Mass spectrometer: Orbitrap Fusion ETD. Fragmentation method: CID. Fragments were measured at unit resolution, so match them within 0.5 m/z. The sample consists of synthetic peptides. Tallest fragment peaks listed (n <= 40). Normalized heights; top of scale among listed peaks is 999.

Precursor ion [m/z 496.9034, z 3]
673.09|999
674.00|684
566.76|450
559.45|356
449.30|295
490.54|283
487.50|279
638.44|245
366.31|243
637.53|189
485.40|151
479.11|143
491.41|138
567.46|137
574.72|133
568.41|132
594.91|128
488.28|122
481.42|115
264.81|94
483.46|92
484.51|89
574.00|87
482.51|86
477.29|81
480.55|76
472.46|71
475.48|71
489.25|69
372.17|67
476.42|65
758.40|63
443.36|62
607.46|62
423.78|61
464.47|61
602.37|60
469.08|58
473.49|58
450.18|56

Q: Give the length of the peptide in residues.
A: A total of 15 residues.

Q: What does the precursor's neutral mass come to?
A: The m/z less the proton mass (1.00728), all multiplied by 3, is 1487.688 Da.

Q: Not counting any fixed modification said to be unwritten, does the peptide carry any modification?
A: No, nothing to report.

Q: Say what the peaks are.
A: b7^2 (264.81) | y6^2 (366.31) | b5 (372.17) | y7^2 (423.78) | y8^2 (481.42) | y10^2 (559.45) | y11^2 (594.91) | y12^2 (638.44) | b9 (758.40)

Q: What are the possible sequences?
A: AAASAGVDDPHQHGR
Confidence: 99%

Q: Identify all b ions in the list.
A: b5, b7 and b9.

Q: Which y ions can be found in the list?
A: y6, y7, y8, y10, y11 and y12.

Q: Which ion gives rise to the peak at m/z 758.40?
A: m/z 758.40 is due to b9, that is, the first 9 residues (AAASAGVDD), charge 1+.